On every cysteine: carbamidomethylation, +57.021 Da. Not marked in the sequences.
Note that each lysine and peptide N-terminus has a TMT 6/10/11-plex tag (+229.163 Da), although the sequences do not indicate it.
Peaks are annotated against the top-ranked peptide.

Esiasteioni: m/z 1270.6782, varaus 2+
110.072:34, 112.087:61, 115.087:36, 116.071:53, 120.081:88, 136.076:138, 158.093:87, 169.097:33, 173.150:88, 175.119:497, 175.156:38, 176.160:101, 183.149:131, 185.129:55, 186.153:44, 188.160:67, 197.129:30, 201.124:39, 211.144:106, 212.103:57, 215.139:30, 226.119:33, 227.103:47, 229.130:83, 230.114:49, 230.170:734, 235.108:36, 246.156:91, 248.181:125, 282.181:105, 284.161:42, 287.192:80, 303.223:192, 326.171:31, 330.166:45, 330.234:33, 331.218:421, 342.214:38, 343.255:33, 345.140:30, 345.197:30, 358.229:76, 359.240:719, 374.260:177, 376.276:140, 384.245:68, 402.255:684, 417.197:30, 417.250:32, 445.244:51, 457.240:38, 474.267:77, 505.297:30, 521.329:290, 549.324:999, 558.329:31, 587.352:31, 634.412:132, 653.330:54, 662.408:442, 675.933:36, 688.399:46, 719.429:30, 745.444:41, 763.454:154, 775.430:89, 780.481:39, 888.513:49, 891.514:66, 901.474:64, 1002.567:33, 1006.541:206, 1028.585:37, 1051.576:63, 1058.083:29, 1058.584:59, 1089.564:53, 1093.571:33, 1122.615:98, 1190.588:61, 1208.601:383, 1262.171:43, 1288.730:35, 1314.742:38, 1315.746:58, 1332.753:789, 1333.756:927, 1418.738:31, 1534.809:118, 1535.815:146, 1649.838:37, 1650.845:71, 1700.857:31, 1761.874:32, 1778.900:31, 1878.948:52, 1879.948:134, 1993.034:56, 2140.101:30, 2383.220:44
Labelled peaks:
ion	m/z
imm(R-NH3)	112.09
imm(F)	120.08
imm(Y)	136.08
y1-NH3	158.09
y1	175.12
int PI-CO	183.15
int IA	185.13
int IT-H2O	197.13
int LS	201.12
int PI	211.14
int TQ-H2O	212.10
int IT	215.14
y2-NH3	229.13
int TQ	230.11
cleaved tag	230.17
int AY	235.11
y2	246.16
int PIA	282.18
a1	303.22
int DPI	326.17
int TLD	330.17
b1	331.22
y3-NH3	342.21
int TQD	345.14
y3	359.24
a2	374.26
b2-H2O	384.25
b2	402.26
int STLD	417.20
int PIAY	445.24
y4-NH3	457.24
y4	474.27
a3	521.33
b3	549.32
int PIAYL	558.33
y5	587.35
a4	634.41
b4	662.41
y6	688.40
b5-H2O	745.44
b5	763.45
y7	775.43
y8	888.51
b6	891.51
b7	1006.54
y9	1051.58
b8	1093.57
y10	1122.62
b9-H2O	1190.59
b9	1208.60
parent-NH3^2	1262.17
y12-H2O	1314.74
y12-H2O iso1	1315.75
y12	1332.75
y12 iso1	1333.76
b11	1418.74
y14	1534.81
y14 iso1	1535.82
y15	1649.84
y15 iso1	1650.85
y17	1878.95
Likeliest peptide: TAFITQDSDPIAYLSTLDIAR (confidence 99%)
Modifications: only the fixed ones
Chemical formula: C111[13C]4H183N26[15N]O37
Precursor error: +1.8 ppm
Intensity explained: 84%
Cleavages seen: 19 of 20
Protein: Chaperon-like protein for quinone binding in photosystem II (Synpcc7942_2425, Q31KG4)
Residues: 164-184
Protein's organism: Synechococcus elongatus
Order taken from the database: P10-I11

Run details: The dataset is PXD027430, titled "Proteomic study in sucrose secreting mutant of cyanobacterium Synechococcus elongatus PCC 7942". The sample derives from Synechococcus elongatus PCC 7942 = FACHB-805. Sample details: strain: PCC 7942. The proteins underwent trypsin digestion. Data were collected on Q Exactive HF.